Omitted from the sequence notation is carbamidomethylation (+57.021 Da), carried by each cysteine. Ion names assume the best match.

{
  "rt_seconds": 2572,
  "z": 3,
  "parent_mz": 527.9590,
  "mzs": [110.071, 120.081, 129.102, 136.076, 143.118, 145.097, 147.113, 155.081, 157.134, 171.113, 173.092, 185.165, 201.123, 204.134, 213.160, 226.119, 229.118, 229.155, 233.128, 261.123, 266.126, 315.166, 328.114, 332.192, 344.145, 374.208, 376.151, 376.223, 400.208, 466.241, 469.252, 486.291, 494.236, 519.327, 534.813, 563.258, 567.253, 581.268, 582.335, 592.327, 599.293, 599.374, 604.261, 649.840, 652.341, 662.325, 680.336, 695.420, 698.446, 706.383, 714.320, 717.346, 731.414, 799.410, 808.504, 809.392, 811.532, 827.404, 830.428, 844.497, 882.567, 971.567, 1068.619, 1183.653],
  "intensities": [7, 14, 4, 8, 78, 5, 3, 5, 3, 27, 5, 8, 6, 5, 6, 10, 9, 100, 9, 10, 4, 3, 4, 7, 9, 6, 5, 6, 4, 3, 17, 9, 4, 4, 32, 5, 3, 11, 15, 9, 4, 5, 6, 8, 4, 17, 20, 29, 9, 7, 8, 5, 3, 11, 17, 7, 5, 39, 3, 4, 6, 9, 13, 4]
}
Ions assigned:
147.113  y1 +K
204.134  y2 +G
332.192  y3 +Q
469.252  y4 +H
582.335  y5 +I
695.420  y6 +L
808.504  y7 +I
971.567  y8 +Y
486.291  y8 2+
1068.619  y9 +P
534.813  y9 2+
1183.653  y10 +D
592.327  y10 2+
649.840  y11 2+ +D
706.383  y12 2+ +L
171.113  b2 +AV
129.102  y1-H2O
315.166  y3-NH3
143.118  a2
185.165  internal VL-CO
201.123  internal LD-CO
213.160  internal VL
229.118  internal LD
233.128  internal PY-CO
261.123  internal PY
266.126  internal HQ
328.114  internal DDP
344.145  internal LDD
374.208  internal PYI
376.151  internal DPY
110.071  immonium H
136.076  immonium Y
Sequence: AVLDDPYILIHQGK - 99%
Modified residues: none; Theoretical neutral mass: 1580.8562 Da; Intensity explained: 53%; Source protein: Chaperonin GroEL (groL, A0A2A2UAE4); Measured neutral mass: 1580.855 Da; Peptide ends: one end was not made by the enzyme; Order not shown by the fragments: A1-V2

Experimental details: The proteins had been digested by trypsin. Instrument = Orbitrap Exploris 480; fragmentation = HCD.